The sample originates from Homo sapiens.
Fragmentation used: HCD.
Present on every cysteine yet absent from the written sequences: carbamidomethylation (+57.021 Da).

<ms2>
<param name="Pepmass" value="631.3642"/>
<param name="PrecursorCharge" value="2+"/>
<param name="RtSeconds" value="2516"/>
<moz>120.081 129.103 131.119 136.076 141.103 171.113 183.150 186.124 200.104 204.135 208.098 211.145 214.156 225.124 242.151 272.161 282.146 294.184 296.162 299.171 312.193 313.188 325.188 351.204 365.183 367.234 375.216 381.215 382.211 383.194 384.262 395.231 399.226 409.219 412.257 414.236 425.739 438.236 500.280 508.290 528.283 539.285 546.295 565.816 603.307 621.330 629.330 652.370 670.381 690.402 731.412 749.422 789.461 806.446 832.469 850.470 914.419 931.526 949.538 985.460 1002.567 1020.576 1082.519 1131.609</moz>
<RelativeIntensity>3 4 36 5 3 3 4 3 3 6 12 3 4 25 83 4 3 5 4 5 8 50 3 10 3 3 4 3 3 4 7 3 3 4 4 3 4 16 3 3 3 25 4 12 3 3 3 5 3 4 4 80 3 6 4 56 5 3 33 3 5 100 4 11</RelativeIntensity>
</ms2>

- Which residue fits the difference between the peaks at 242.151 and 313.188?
  With a residue mass of 71.037, alanine (A) matches the gap of 71.037.

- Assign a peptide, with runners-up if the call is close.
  {"LQAVTPITSFGK": "99%"}

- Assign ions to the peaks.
  imm(F) (120.081), y1-H2O (129.103), int(AV) (171.113), int(PI-CO) (183.150), y2-H2O (186.124), int(QA) (200.104), y2 (204.135), int(PI) (211.145), a2 (214.156), b2-NH3 (225.124), b2 (242.151), int(AVT) (272.161), int(TPI-H2O) (294.184), b3-NH3 (296.162), int(QAV) (299.171), int(TPI) (312.193), b3 (313.188), y3 (351.204), y7^2 (375.216), a4 (384.262), b4-NH3 (395.231), int(PITS) (399.226), b4 (412.257), y8^2 (425.739), y4 (438.236), y5 (539.285), int(PITSF) (546.295), y11-H2O^2 (565.816), y6 (652.370), y7-H2O (731.412), y7 (749.422), y8 (850.470), y9-H2O (931.526), y9 (949.538), y10-H2O (1002.567), y10 (1020.576), y11-NH3 (1131.609)